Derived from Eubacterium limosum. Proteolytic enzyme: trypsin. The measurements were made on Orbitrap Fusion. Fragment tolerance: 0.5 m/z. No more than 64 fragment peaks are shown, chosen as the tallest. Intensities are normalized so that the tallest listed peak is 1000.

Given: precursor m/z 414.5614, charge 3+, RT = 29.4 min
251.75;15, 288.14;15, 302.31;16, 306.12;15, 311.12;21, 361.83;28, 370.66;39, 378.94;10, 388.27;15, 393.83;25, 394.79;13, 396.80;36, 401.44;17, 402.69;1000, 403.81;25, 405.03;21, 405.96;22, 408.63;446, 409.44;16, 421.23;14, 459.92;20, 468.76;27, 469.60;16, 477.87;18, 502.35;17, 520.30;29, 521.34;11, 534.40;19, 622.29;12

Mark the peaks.
311.12 (b6-H2O^2); 361.83 (b7-H2O^2); 370.66 (b7^2); 408.63 (p-H2O^3); 468.76 (b9-H2O^2)

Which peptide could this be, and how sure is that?
AHMGELTTLLR
ID confidence: 99%